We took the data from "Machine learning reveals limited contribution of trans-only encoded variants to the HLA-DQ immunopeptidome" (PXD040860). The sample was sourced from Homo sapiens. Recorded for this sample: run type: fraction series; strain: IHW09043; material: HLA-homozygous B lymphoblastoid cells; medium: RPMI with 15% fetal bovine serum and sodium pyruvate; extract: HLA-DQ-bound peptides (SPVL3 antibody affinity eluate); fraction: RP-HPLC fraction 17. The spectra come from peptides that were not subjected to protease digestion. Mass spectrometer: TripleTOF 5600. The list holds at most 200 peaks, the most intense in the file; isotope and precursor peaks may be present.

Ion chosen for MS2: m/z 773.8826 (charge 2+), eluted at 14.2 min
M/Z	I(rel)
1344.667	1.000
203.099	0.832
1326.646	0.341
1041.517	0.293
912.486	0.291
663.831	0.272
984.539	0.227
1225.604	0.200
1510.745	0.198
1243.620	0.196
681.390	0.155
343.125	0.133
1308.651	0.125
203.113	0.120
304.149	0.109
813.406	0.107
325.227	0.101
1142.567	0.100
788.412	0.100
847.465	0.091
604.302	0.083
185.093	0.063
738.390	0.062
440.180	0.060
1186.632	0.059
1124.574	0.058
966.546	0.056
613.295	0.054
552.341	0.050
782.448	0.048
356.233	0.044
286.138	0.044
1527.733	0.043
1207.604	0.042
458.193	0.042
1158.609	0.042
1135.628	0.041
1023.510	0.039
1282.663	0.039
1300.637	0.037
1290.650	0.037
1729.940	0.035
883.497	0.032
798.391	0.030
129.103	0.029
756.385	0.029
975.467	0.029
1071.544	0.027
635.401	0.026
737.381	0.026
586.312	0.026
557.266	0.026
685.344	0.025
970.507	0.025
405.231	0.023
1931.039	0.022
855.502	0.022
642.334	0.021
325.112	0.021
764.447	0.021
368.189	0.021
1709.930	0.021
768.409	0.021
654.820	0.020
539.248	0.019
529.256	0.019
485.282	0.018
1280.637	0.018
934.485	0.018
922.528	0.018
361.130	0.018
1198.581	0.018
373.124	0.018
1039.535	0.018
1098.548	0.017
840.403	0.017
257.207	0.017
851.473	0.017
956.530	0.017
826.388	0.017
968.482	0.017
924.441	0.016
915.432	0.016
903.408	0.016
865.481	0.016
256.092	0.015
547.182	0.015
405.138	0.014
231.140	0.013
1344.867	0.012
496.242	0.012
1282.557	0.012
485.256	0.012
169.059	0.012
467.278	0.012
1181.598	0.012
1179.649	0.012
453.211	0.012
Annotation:
203.099  y2 +PS
304.149  y3 +T
1186.632  y12
361.130  b4
458.193  b5 +P
557.266  b6 +V
685.344  b7 +K
756.385  b8 +A
813.406  b9 +G
912.486  b10 +V
1041.517  b11 +E
1142.567  b12 +T
1243.620  b13 +T
1344.667  b14 +T
185.093  y2-18
286.138  y3-18
1071.544  y11-18
169.059  b2-18
256.092  b3-18
343.125  b4-18
440.180  b5-18
539.248  b6-18
1023.510  b11-18
1124.574  b12-18
1225.604  b13-18
613.295  b13-18^2
1326.646  b14-18
663.831  b14-18^2
529.256  a6
325.227  int. PVK
356.233  int. VKAG
552.341  int. PVKAGV
Sequence: ADSSPVKAGVETTTPS 99%
PTMs: none | Elemental formula: C64H107N17O27 | Calculated mass: 1545.7522 Da | Bond coverage: 11 of 15 | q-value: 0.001 | Neutral mass: 1545.751 Da